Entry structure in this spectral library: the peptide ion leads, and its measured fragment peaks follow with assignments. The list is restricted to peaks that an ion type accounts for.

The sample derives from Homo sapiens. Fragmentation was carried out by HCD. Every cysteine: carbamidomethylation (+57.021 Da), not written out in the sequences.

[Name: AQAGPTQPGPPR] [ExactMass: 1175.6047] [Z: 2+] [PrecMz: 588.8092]
#m/z  intensidade  atribuição
84.045  23  imm. Q-NH3
101.071  6  imm. Q
171.113  5  int PT-CO
175.119  18  y1
183.076  36  b2-NH3
199.108  14  int PT
200.103  100  b2
254.114  6  b3-NH3
271.140  21  b3
311.135  6  b4-NH3
369.224  15  y3
425.232  14  y8++
426.244  5  y4
523.299  96  y5
651.354  6  y6
849.460  42  y8
906.484  56  y9
977.518  99  y10
Confidence: very high

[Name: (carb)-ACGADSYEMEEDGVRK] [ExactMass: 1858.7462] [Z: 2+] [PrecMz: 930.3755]
#m/z  intensidade  atribuição
129.102  13  y1-H2O
133.042  20  imm. C(cam)
136.075  7  imm. Y
147.113  6  y1
218.058  6  int CG
275.080  18  b2
289.095  31  int CGA
303.213  19  y2
332.101  57  b3
403.138  23  b4
404.122  52  int CGAD
459.302  100  y4
518.165  8  b5
574.327  27  y5
587.188  6  b6-H2O
605.198  7  b6
671.798  35  y11++
703.369  32  y6
729.309  20  y12++
764.837  6  y13++
793.344  19  y14++
793.841  22  y14++ iso1
814.408  6  y7-H2O
832.408  43  y7
864.346  8  y15-H2O++
864.846  24  y15-NH3++
873.355  65  y15++
963.453  55  y8
1074.489  7  y9-H2O
1092.496  65  y9
1255.566  38  y10
1342.595  40  y11
1457.623  48  y12
1528.640  7  y13
1585.675  22  y14
Confidence: very high

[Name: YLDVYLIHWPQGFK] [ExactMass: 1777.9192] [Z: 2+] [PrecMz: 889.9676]
#m/z  intensidade  atribuição
129.102  4  y1-H2O
130.086  4  y1-NH3
136.076  46  imm. Y
147.113  8  y1
187.107  6  int DV-CO
215.102  3  int DV
249.159  46  a2
263.139  5  int VY
277.154  27  b2
294.181  5  y2
324.145  6  int HW
328.186  6  int LDV
351.202  15  y3
364.233  4  int LIH
376.222  5  int VYL
378.165  15  int DVY
392.181  71  b3
430.208  5  int PQGF
437.228  3  int IHW
450.232  3  y7++
462.233  4  y4-NH3
463.255  19  a4
479.260  4  y4
491.249  26  b4
527.296  4  int YLIH
563.314  3  y9++
576.313  100  y5
644.844  7  y10++
654.311  11  b5
694.379  7  y11++
739.404  3  a6
745.370  5  y6-NH3
751.892  7  y12++
752.394  8  y12++ iso1
762.392  45  y6
767.395  12  b6
808.435  5  y13++
881.461  4  prec-NH3++
899.452  47  y7
1012.535  29  y8
1017.539  9  b8
1125.619  26  y9
1203.618  8  b9
1288.682  29  y10
1387.749  5  y11
1502.778  13  y12
1503.782  14  y12 iso1
Confidence: very high

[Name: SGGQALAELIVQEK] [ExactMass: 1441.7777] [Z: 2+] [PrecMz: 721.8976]
#m/z  intensidade  atribuição
129.102  17  y1-H2O
130.087  14  y1-NH3
145.061  47  b2
147.113  17  y1
185.129  18  int AL
186.088  51  int GQ
201.088  22  int AE
202.082  35  b3
227.176  18  int LI
228.135  16  int VQ
243.109  30  int GGQ
258.146  16  y2-H2O
276.156  49  y2
312.131  22  b4-H2O
314.171  77  int LAE
330.141  62  b4
356.219  10  int ELI
383.168  25  b5-H2O
384.152  47  b5-NH3
385.208  13  int ALAE
386.204  50  y3-H2O
387.188  66  y3-NH3
401.179  65  b5
404.215  75  y3
427.255  58  int LAEL
470.265  11  int IVQE
503.283  100  y4
567.288  15  b7-H2O
616.367  39  y5
714.343  17  b8
729.453  42  y6
840.488  14  y7-H2O
858.497  45  y7
929.533  96  y8
1042.620  75  y9
1113.656  33  y10
Confidence: very high